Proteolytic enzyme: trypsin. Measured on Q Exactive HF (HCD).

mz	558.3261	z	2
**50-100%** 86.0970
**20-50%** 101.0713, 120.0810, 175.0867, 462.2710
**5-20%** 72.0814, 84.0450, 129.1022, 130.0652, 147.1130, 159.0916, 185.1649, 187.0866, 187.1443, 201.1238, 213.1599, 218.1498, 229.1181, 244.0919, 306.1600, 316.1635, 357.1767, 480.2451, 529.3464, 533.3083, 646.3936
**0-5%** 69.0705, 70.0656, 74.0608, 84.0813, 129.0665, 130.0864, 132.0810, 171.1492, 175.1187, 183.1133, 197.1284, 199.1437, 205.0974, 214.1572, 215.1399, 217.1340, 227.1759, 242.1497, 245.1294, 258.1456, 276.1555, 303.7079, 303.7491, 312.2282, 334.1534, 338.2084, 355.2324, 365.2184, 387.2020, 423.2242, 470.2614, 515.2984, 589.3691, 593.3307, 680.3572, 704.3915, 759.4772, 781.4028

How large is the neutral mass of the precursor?
Computed: 1114.638 Da. Method: (m/z − 1.00728) × 2.

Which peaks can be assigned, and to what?
- 147.1130: y1 +K
- 218.1498: y2 +A
- 365.2184: y3 +F
- 462.2710: y4 +P
- 533.3083: y5 +A
- 646.3936: y6 +L
- 759.4772: y7 +L
- 229.1181: b2 +ID
- 357.1767: b3 +Q
- 470.2614: b4 +L
- 129.1022: y1-18
- 130.0864: y1-17
- 201.1238: a2
- 214.1572: QL-28 internal
- 217.1340: PF-28 internal
- 227.1759: LL internal
- 242.1497: QL internal
- 244.0919: DQ internal
- 245.1294: PF internal
- 316.1635: APF internal
- 355.2324: QLL internal
- 387.2020: APFA internal
- 70.0656: immonium P
- 84.0450: immonium Q-17
- 84.0813: immonium K-17
- 86.0970: immonium L/I
- 101.0713: immonium Q
- 120.0810: immonium F

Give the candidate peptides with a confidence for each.
IDQLLAPFAK
Probability correct: 0.99
Likely interfering peptide: FWTSIGFEK (2+, m/z 557.78): y2 276.1555, b2 334.1534, y3 423.2242, y4 480.2451, y5 593.3307, y6 680.3572